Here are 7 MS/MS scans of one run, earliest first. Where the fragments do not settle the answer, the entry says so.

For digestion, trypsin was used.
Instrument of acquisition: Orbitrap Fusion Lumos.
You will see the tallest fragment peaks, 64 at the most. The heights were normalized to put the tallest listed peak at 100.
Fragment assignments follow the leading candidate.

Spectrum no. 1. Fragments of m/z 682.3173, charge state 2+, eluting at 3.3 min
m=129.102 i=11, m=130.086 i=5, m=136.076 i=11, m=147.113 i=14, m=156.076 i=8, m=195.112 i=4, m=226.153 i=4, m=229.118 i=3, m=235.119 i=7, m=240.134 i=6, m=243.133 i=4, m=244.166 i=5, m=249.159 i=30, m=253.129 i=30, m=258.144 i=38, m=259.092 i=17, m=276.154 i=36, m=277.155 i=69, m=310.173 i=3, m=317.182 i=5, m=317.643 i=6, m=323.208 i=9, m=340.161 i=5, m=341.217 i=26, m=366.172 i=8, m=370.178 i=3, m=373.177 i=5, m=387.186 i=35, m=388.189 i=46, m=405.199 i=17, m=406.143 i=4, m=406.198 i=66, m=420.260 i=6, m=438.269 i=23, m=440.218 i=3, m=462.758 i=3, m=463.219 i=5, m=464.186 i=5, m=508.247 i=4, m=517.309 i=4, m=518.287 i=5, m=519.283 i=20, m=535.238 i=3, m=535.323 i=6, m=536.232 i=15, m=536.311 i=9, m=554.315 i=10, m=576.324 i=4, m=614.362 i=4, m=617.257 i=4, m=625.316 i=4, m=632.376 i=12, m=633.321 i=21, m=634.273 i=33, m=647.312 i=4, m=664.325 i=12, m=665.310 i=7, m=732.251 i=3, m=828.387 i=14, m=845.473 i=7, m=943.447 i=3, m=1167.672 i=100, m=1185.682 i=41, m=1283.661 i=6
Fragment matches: -
Possible identities: not identified
Observed mass: 1362.620 Da

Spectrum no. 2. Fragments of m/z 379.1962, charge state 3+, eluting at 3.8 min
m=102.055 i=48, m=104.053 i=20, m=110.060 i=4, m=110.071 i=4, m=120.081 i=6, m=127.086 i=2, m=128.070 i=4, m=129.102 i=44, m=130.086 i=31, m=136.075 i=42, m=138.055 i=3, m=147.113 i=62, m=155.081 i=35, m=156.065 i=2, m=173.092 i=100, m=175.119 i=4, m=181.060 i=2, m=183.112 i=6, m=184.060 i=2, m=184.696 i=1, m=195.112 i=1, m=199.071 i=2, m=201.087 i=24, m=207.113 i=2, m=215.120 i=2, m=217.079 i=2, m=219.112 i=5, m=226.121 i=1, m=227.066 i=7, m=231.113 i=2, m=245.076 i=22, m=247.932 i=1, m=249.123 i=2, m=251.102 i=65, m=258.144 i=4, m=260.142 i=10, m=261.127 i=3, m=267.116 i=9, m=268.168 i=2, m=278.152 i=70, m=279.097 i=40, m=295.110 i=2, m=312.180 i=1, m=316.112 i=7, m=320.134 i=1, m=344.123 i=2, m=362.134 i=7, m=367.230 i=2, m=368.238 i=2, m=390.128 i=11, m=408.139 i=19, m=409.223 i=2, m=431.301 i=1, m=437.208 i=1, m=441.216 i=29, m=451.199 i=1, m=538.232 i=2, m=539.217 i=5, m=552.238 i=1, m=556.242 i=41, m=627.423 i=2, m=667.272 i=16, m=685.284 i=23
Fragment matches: -
Possible identities: not identified
Observed mass: 1134.567 Da

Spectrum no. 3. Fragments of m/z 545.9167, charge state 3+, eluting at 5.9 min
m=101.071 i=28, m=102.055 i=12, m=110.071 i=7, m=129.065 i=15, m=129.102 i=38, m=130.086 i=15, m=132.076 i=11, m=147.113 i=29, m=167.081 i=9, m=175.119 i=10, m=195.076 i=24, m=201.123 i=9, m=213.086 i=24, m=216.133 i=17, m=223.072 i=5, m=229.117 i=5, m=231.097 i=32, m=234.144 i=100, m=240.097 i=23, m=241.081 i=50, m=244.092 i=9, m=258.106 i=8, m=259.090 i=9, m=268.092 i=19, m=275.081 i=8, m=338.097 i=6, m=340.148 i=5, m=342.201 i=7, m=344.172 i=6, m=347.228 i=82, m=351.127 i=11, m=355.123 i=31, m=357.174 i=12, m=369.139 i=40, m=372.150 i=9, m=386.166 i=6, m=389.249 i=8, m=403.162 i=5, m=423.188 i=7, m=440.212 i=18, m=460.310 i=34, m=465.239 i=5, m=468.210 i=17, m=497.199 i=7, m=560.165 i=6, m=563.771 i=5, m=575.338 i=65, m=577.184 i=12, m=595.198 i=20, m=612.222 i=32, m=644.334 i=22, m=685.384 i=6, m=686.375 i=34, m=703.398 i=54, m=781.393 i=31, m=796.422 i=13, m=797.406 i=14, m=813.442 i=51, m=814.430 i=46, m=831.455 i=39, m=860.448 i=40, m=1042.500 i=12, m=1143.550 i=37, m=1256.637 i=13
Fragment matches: -
Possible identities: no peptide assigned
Observed mass: 1634.728 Da
Seems to contain ions of: EEQQDILSK (2+, m/z 545.27): 147.113 [y1]; 234.144 [y2]; 347.228 [y3]; 460.310 [y4]; 575.338 [y5]; 703.398 [y6]; 831.455 [y7]

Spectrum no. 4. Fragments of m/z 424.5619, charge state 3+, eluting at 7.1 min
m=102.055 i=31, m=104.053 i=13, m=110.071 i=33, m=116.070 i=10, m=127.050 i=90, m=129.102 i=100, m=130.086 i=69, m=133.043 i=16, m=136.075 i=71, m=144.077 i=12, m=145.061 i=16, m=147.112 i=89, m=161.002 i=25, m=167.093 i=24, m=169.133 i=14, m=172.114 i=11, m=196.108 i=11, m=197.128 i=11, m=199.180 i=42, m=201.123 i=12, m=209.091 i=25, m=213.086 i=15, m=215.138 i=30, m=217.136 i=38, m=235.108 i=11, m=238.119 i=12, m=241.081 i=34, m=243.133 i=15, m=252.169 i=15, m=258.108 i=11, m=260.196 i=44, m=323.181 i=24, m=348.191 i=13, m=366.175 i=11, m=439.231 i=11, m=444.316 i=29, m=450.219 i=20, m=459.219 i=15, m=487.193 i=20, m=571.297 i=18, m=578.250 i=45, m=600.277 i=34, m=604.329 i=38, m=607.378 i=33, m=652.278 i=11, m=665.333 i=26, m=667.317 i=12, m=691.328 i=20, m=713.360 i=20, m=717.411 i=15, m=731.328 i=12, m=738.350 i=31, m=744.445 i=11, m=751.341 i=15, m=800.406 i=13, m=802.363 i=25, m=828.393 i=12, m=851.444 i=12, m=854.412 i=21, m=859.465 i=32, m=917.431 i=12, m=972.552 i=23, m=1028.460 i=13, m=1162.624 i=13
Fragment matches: -
Possible identities: no confident match
Observed mass: 1270.664 Da

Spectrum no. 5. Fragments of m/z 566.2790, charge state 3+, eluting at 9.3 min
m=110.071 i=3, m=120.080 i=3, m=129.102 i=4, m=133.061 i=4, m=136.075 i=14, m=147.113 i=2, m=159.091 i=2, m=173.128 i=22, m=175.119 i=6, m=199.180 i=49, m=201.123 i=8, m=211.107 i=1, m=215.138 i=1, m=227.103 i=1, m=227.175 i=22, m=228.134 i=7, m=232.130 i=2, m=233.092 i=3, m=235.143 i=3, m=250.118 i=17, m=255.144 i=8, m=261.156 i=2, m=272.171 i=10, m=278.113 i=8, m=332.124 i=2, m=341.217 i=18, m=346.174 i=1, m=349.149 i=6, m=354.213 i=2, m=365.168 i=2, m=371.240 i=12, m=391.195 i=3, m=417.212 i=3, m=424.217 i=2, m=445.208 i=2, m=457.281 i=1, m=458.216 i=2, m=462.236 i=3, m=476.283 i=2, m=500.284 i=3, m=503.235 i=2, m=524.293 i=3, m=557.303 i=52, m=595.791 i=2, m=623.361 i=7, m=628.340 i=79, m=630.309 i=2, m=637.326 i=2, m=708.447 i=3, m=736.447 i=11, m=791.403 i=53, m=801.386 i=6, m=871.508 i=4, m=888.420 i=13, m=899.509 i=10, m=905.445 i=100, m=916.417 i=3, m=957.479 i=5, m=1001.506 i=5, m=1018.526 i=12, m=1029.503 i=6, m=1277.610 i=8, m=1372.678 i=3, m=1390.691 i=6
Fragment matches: -
Possible identities: unknown
Observed mass: 1695.815 Da

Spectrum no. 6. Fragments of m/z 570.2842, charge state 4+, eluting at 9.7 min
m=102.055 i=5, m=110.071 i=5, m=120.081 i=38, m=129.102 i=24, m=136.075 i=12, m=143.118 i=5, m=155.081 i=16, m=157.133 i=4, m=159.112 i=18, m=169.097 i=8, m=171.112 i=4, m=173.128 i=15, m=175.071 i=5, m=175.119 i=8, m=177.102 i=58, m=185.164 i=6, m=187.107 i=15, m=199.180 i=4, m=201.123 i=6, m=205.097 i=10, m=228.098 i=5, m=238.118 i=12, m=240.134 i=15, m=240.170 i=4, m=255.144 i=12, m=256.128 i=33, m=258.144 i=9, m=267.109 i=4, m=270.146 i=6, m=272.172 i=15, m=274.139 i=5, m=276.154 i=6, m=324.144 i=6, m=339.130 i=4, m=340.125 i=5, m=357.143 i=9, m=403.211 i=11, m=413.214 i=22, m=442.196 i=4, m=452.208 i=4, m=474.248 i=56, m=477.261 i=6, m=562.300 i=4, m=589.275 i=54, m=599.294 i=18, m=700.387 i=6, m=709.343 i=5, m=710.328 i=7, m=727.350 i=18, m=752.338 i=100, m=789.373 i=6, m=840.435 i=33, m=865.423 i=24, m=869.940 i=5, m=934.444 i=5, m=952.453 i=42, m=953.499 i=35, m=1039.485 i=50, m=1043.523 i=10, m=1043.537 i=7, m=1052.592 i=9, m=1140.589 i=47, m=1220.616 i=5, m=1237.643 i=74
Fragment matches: -
Possible identities: unknown
Observed mass: 2277.108 Da

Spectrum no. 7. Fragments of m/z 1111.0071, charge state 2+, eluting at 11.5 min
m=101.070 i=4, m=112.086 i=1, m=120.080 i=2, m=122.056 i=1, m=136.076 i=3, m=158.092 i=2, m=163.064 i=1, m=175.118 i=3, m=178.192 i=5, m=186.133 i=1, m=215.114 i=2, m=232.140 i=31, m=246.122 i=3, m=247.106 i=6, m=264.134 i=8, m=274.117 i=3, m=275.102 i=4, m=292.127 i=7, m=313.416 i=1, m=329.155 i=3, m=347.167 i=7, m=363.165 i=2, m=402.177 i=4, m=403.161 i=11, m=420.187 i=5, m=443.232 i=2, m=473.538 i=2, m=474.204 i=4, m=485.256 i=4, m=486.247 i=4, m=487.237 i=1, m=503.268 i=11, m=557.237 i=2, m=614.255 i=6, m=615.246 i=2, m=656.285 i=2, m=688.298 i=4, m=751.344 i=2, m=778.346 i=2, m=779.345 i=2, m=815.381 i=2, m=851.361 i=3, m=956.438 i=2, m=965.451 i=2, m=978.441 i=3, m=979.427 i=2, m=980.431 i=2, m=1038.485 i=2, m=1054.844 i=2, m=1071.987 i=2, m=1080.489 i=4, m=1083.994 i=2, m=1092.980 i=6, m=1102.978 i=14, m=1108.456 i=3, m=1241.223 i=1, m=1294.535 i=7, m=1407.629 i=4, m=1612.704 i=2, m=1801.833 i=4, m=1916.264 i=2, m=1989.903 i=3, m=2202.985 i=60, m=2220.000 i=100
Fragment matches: -
Possible identities: none found
Observed mass: 2220.000 Da